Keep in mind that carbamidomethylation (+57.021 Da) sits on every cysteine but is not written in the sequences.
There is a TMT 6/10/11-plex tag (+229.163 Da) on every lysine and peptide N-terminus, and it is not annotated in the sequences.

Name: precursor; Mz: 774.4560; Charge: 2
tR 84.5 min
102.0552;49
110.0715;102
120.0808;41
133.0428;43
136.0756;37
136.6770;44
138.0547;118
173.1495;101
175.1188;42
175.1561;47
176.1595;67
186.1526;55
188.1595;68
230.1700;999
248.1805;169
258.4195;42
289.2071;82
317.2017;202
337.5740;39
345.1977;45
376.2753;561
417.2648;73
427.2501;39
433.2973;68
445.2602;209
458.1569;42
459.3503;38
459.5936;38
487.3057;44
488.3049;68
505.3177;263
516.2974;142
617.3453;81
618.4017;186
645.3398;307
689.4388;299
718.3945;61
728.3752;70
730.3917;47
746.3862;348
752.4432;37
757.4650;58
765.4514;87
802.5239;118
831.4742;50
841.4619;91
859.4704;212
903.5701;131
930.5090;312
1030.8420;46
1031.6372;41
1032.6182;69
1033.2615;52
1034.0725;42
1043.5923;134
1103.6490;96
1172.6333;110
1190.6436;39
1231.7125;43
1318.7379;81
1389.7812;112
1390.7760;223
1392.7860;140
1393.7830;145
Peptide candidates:
- SQAETIALEK (prob. 99%)
Modified residues: only the fixed ones | Elemental formula: C62[13C]8H120N14[15N]2O22 | Precursor error: +0.1 ppm | Bond coverage: 9 of 9 | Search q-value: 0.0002 | Residues the ladder does not order: none
Peak labels:
102.0552;49 Imm-E
110.0715;102 none
120.0808;41 none
133.0428;43 none
136.0756;37 none
136.6770;44 none
138.0547;118 none
173.1495;101 none
175.1188;42 none
175.1561;47 none
176.1595;67 none
186.1526;55 none
188.1595;68 none
230.1700;999 intact tag
248.1805;169 none
258.4195;42 none
289.2071;82 a(1)
317.2017;202 b(1)
337.5740;39 none
345.1977;45 none
376.2753;561 y(1)
417.2648;73 a(2)
427.2501;39 b(2)-H2O
433.2973;68 none
445.2602;209 b(2)
458.1569;42 none
459.3503;38 none
459.5936;38 none
487.3057;44 y(2)-H2O
488.3049;68 a(3)
505.3177;263 y(2)
516.2974;142 b(3)
617.3453;81 a(4)
618.4017;186 y(3)
645.3398;307 b(4)
689.4388;299 y(4)
718.3945;61 a(5)
728.3752;70 b(5)-H2O
730.3917;47 none
746.3862;348 b(5)
752.4432;37 none
757.4650;58 none
765.4514;87 parent-H2O++
802.5239;118 y(5)
831.4742;50 a(6)
841.4619;91 b(6)-H2O
859.4704;212 b(6)
903.5701;131 y(6)
930.5090;312 b(7)
1030.8420;46 none
1031.6372;41 none
1032.6182;69 y(7)
1033.2615;52 none
1034.0725;42 none
1043.5923;134 b(8)
1103.6490;96 y(8)
1172.6333;110 b(9)
1190.6436;39 none
1231.7125;43 y(9)
1318.7379;81 none
1389.7812;112 none
1390.7760;223 none
1392.7860;140 none
1393.7830;145 none

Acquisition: The origin of the sample is Mus musculus. Experimental condition: material: primary lung fibroblasts; tmt channels: control, hypoosmotic, hyperosmotic, low temperature, high temperature (duplicates) mixed in one run. The enzyme used for digestion was trypsin. Spectra were acquired by HCD fragmentation; the instrument was Q Exactive.